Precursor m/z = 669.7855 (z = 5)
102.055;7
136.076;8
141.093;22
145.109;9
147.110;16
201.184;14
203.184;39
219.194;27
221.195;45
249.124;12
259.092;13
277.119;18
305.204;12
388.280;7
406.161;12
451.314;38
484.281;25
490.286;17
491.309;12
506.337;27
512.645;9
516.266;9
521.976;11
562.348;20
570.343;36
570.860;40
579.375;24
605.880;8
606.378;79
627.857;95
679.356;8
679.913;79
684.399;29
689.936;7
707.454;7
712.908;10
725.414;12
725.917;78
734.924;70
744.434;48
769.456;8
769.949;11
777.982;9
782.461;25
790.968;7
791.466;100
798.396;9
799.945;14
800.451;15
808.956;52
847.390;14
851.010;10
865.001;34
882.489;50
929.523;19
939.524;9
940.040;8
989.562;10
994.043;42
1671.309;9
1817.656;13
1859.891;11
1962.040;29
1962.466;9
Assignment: (+304.21)-SVSEK(+304.21)DLTLFEEFAEK(+304.21)QK(+304.21) [very high, 99%]
Chemical formula: C123[13C]28H246N34[15N]4O45
Calculated mass: 3343.8950 Da
Error: -1.2 ppm
Order not shown by the fragments: S1-V2, S3-K5
Assigned peaks: 791.466 [b9++], 627.857 [b6++], 606.378 [y5++], 679.913 [y6++], 725.917 [b8-H2O++], 734.924 [b8++], 808.956 [y8++], 882.489 [y9++], 744.434 [y7++], 994.043 [b12++], 570.860 [y4++], 451.314 [y1], 570.343 [b5++], 865.001 [b10++], 684.399 [b7++], 506.337 [y3++], 782.461 [b9-H2O++], 579.375 [y2], 562.348 [y2-NH3], 929.523 [b11++], 277.119 [FE internal], 800.451 [y8-NH3++], 799.945 [y8-H2O++], 259.092 [EE internal], 491.309 [b2], 249.124 [FE-CO internal], 406.161 [FEE internal], 989.562 [y11++], 102.055 [imm. E]

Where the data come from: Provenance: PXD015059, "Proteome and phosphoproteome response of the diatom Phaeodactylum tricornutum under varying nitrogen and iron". Taxon: Phaeodactylum tricornutum. Sample details: material: cells; fraction: fraction 1. The experiment used LTQ Orbitrap Velos as its mass spectrometer.